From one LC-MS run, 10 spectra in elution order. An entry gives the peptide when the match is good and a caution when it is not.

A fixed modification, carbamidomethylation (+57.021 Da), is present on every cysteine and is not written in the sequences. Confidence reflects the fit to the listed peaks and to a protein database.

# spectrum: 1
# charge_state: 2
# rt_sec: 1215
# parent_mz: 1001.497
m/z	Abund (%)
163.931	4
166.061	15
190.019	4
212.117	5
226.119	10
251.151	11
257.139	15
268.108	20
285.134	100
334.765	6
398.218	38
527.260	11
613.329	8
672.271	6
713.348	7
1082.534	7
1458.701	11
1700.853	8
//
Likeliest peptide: FHIEEEGKGTDAEGNKIK [60%]
Fragment annotation: b2 = 285.13, b3 = 398.22, a2 = 257.14, internal-HI = 251.15, y14-NH3 = 1458.70, b4 = 527.26, y16-NH3 = 1700.85

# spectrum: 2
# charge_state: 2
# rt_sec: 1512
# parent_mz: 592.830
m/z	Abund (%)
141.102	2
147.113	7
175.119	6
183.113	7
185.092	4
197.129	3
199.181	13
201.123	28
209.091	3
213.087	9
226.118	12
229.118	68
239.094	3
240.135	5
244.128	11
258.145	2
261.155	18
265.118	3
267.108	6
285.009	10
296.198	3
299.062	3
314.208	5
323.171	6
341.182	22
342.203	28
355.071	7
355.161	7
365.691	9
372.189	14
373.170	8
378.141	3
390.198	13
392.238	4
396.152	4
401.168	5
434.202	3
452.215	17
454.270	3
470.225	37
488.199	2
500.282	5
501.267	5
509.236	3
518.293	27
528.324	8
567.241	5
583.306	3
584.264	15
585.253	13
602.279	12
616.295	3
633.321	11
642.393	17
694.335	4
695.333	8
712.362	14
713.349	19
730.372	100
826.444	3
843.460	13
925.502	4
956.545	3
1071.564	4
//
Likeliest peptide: IDIIPDKENK [99%]
Molecular formula: C52H89N13O18; Calculated mass: 1183.6449 Da; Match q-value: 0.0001; Source protein: Heat shock protein 90 (MMYC01_207924, A0A175VT02)
Fragment annotation: y6 = 730.37, b2 = 229.12, internal-PDKE = 470.23, a2 = 201.12, b3 = 342.20, y4 = 518.29, internal-PDK = 341.18, y6-NH3 = 713.35, y2 = 261.16, internal-PDKEN = 584.26, y3-H2O = 372.19, y6-H2O = 712.36, y3 = 390.20, y7 = 843.46, y2-NH3 = 244.13, y5 = 633.32, y6++ = 365.69, internal-PD = 213.09, y3-NH3 = 373.17, y1 = 147.11, y4-NH3 = 501.27, a3 = 314.21, y4-H2O = 500.28, internal-KE-H2O = 240.14, internal-PD-CO = 185.09, y9 = 1071.56, y8 = 956.55, y5-NH3 = 616.30, internal-KE = 258.15

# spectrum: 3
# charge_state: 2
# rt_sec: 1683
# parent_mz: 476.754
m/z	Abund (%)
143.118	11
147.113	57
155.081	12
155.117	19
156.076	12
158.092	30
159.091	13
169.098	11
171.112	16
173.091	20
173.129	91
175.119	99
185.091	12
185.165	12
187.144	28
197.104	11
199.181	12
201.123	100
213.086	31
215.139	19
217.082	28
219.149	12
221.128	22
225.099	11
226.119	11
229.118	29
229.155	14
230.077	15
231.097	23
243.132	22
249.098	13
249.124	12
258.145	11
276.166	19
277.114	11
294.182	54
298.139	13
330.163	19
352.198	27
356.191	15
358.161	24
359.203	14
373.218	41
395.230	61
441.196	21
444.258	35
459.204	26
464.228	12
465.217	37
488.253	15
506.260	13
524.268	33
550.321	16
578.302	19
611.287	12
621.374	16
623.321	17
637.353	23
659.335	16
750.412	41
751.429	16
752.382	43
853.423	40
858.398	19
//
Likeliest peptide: VTDIETFK [99%]
Molecular formula: C43H69N9O15; Calculated mass: 951.4913 Da; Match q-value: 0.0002; Source protein: Elongation factor Tu (MMYC01_203541, A0A175WBP1)
Fragment annotation: b2 = 201.12, a2 = 173.13, y3 = 395.23, y1 = 147.11, y2 = 294.18, y6 = 752.38, y7 = 853.42, y4 = 524.27, internal-DIE = 358.16, y5 = 637.35, internal-TDI = 330.16, b6 = 659.34, y4-H2O = 506.26, b3-H2O = 298.14

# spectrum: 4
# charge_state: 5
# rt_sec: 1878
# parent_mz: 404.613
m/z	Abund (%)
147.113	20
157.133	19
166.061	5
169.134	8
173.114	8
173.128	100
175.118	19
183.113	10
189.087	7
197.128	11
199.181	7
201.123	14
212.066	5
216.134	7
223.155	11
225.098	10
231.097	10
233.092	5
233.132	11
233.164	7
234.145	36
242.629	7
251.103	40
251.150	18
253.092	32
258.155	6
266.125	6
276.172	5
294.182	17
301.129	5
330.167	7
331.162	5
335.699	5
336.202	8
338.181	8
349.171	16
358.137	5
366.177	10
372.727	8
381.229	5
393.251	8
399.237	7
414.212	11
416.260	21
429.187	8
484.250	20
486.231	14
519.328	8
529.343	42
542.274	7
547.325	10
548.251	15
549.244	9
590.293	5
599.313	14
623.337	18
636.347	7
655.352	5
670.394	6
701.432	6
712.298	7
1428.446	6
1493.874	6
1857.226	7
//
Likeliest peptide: SLLNNSHLYHQILHDSK [90%]
Molecular formula: C89H139N27O27; Calculated mass: 2018.0334 Da; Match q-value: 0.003; Source protein: Dihydrolipoyl dehydrogenase (MMYC01_204952, A0A175W4E2)
Fragment annotation: a2 = 173.13, y2 = 234.15, y1 = 147.11, y3 = 349.17, y5 = 599.31, b2 = 201.12, y4 = 486.23, internal-HLY = 414.21, b2-H2O = 183.11, internal-LHD = 366.18, internal-SHL = 338.18, internal-YHQ = 429.19, internal-LYHQ = 542.27, y2-H2O = 216.13, b10++ = 590.29, y3-H2O = 331.16

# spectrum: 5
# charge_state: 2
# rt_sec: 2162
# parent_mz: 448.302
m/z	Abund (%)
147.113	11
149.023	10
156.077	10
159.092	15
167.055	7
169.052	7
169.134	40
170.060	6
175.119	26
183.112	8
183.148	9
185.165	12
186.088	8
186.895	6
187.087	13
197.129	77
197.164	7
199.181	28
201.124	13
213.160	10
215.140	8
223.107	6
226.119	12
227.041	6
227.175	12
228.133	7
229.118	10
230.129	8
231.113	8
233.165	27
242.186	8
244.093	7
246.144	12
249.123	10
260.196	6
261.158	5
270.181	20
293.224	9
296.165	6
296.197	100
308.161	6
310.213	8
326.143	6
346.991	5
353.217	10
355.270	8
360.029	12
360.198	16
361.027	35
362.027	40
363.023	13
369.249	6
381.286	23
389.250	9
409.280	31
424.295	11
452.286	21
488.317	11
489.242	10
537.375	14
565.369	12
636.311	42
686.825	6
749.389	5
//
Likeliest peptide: VPVGVIIAK [90%]
Molecular formula: C43H78N10O10; Calculated mass: 894.5902 Da; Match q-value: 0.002; Source protein: Small subunit processome component 20 (MMYC01_202936, A0A175WAN1)
Fragment annotation: b3 = 296.20, b2 = 197.13, a2 = 169.13, b5 = 452.29, internal-GVI = 270.18, a6 = 537.38, y2-NH3 = 201.12, b6 = 565.37, y1 = 147.11, a5 = 424.30, b4 = 353.22, internal-VGVI = 369.25

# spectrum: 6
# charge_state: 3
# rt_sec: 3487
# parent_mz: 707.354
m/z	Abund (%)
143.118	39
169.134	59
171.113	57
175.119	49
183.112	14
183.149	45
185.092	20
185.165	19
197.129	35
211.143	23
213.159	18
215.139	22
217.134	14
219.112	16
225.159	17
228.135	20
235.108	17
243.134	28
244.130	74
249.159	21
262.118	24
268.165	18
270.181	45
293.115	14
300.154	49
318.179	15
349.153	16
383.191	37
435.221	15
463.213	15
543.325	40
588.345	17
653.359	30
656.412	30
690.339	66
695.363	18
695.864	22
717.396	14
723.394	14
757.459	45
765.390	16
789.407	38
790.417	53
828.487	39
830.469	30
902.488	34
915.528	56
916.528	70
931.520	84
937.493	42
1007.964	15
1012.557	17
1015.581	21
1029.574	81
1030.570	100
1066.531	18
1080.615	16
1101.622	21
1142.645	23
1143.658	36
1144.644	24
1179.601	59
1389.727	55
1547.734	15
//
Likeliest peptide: GGFSPVADPINQFHTYTIR [90%]
Molecular formula: C97H142N26O28; Calculated mass: 2119.0487 Da; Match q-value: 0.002; Source protein: Crh-like protein (MMYC01_202717, A0A175WD49)
Fragment annotation: y9 = 1179.60, y11 = 1389.73, y6 = 790.42, y1 = 175.12, y7 = 937.49, y5 = 653.36, b3 = 262.12, y11++ isotope = 695.86, y11++ = 695.36, b4 = 349.15, y5-H2O++ = 318.18

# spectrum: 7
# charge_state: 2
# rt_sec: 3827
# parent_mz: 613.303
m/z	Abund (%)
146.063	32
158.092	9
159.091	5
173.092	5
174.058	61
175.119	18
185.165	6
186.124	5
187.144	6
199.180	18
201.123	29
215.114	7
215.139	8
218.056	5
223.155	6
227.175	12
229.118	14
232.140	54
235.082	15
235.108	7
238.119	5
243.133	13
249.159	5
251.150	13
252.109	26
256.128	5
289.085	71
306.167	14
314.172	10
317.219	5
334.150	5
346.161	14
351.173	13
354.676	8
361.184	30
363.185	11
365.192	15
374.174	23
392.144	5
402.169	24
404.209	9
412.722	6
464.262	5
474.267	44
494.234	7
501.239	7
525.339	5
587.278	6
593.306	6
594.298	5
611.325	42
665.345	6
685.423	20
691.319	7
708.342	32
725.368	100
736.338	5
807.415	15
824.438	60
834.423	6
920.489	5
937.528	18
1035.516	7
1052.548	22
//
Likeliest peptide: (ac)-MDLVNHLEGR [99%]
Molecular formula: C51H84N16O17S; Calculated mass: 1224.5921 Da; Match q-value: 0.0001; Source protein: ATP phosphoribosyltransferase (MMYC01_208156, A0A175W0H8)
Fragment annotation: y6 = 725.37, b2 = 289.09, b1 = 174.06, y7 = 824.44, y2 = 232.14, y4 = 474.27, y5 = 611.33, a1 = 146.06, y6-NH3 = 708.34, y3 = 361.18, internal-DL-CO = 201.12, internal-NH = 252.11, b3 = 402.17, a3 = 374.17, y9 = 1052.55, y8 = 937.53, y1 = 175.12, internal-NHL = 365.19, y7-NH3 = 807.42, internal-DL = 229.12, y5++ = 306.17, internal-LE = 243.13, internal-HL = 251.15, y6++ = 363.19, y1-NH3 = 158.09, y7-NH3++ = 404.21, y6-NH3++ = 354.68, internal-LE-CO = 215.14, y2-NH3 = 215.11, b4 = 501.24, internal-NHLE = 494.23, y9-NH3 = 1035.52, internal-HL-CO = 223.16, y7++ = 412.72, y8-NH3 = 920.49, y5-NH3 = 594.30, internal-LVNH = 464.26

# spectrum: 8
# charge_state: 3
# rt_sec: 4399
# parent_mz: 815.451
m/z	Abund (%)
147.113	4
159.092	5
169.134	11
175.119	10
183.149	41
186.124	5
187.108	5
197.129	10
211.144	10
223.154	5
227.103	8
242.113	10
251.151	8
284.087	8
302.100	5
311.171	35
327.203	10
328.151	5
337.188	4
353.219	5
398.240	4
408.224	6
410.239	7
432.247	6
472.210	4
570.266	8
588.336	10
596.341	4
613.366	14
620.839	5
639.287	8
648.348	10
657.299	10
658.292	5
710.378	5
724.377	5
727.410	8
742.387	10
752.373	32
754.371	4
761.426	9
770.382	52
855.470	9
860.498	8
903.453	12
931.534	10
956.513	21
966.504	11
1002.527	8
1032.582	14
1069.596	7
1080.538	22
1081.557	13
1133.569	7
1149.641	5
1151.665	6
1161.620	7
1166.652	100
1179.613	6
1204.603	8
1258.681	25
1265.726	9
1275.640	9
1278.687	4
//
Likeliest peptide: HLGFDSIPVNVVPITQNPVIER [99%]
Molecular formula: C111H178N30O32; Calculated mass: 2443.3223 Da; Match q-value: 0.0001; Source protein: 40S ribosomal protein S17 (MMYC01_209231, A0A175VUW6)
Fragment annotation: y10 = 1166.65, b7 = 770.38, internal-IP-CO = 183.15, internal-PVN = 311.17, b7-H2O = 752.37, b10 = 1080.54, y8 = 956.51, y5 = 613.37, b9 = 966.50, internal-PV-CO = 169.13, a7 = 742.39, internal-PV = 197.13, y1 = 175.12, internal-IP = 211.14, b6 = 657.30, y11 = 1265.73, y7 = 855.47, b6-H2O = 639.29, y6 = 727.41, b5 = 570.27, b2 = 251.15, internal-PVNV = 410.24, y9 = 1069.60, b11 = 1179.61, y6-NH3 = 710.38, a2 = 223.15, y5-NH3 = 596.34, b12 = 1278.69

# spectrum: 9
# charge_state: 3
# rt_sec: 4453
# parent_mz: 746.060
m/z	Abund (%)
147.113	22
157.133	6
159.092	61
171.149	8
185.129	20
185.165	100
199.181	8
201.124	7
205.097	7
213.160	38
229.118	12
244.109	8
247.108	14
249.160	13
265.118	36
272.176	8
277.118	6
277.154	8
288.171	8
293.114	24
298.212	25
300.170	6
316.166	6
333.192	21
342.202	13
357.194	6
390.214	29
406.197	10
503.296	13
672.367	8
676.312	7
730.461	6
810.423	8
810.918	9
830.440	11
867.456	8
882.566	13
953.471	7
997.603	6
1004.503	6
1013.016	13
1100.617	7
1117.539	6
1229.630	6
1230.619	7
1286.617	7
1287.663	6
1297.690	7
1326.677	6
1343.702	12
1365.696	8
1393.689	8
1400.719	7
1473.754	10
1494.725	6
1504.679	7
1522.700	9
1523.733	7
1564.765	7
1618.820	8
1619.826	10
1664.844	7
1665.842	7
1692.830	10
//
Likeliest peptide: LVEYLFENERLPTELGWK [90%]
Molecular formula: C105H158N24O30; Calculated mass: 2235.1576 Da; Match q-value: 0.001; Source protein: Putative sterigmatocystin biosynthesis peroxidase stcC (MMYC01_207222, A0A175VYS0)
Fragment annotation: a2 = 185.17, Imm-W = 159.09, b2 = 213.16, internal-EY-CO = 265.12, y3 = 390.21, internal-EY = 293.11, y1 = 147.11, y2 = 333.19, y4 = 503.30, b3 = 342.20, internal-YL-CO = 249.16, internal-VE = 229.12, y7 = 830.44, internal-EYL = 406.20, y13 isotope = 1619.83, internal-YL = 277.15, internal-GW = 244.11, y13 = 1618.82, internal-VE-CO = 201.12, y2-NH3 = 316.17, internal-FE = 277.12, internal-LGW = 357.19

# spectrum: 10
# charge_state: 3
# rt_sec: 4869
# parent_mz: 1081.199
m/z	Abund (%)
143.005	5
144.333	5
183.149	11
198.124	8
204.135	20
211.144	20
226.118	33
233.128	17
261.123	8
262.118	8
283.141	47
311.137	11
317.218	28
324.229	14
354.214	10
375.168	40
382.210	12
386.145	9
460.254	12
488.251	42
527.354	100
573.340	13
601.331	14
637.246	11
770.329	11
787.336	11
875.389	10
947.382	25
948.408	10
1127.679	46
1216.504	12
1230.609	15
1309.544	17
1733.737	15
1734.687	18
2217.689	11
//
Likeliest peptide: YFNPCGAHPSGIMGEDPQGVPYNLLPLLGK [60%]
Fragment annotation: y5 = 527.35, a2 = 283.14, y10 = 1127.68, internal-PYNL = 488.25, internal-PYN = 375.17, internal-PQ = 226.12, y3 = 317.22, b8 = 947.38, y2 = 204.14, internal-LP = 211.14, internal-PY-CO = 233.13, internal-LLP = 324.23, internal-PYNLL = 601.33, internal-PQGV = 382.21, b2 = 311.14, internal-LP-CO = 183.15, internal-FN = 262.12, internal-PY = 261.12, internal-PQ-CO = 198.12

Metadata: The sample is from Madurella mycetomatis. Experimental condition: strain: MM55; material: mycelia; treatment: iron limitation; time: 7 days; medium: iron-deplete yeast nitrogen base with glucose and glutamine, pH 6.5; extract: SDS lysate, FASP tryptic digest. Peptides were produced with trypsin as the protease. Acquisition details: instrument Q Exactive, fragmentation HCD.